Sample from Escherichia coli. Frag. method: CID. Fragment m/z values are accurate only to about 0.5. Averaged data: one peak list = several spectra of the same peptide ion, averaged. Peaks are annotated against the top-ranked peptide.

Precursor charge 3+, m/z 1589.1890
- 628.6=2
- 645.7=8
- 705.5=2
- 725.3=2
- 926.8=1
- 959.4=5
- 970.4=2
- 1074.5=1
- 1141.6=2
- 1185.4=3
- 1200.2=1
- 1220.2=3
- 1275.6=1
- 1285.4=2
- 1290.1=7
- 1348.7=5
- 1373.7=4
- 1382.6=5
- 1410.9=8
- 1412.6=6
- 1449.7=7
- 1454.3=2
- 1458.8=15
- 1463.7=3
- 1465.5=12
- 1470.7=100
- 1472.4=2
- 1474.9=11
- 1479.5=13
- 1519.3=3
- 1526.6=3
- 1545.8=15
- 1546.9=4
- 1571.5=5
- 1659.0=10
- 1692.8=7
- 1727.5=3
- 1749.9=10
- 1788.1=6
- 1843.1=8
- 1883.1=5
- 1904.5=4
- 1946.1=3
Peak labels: [(725.3, "b8"), (959.4, "y8"), (1290.1, "y25++"), (1373.7, "y12"), (1410.9, "y28++"), (1412.6, "b43+++"), (1470.7, "y43+++"), (1474.9, "y13"), (1479.5, "y29++"), (1519.3, "b31++"), (1545.8, "y14"), (1546.9, "y14 iso1"), (1659.0, "y15"), (1692.8, "y33++"), (1946.1, "b19")]
Suggested sequence: IGADPTGLPFNSVIALELHGGKPLSPLVNAGAIATTSLINAENVEQR
Confidence in the match: 0.90
Modified residues: none
Chemical formula: C211H346N58O67
Calculated mass: 4764.5450 Da
Share of listed intensity explained: 62%
Bond coverage: 13 of 46
From protein: Glutaminase 1 (glsA1, P77454)
Residues: 89-135
Organism: Escherichia coli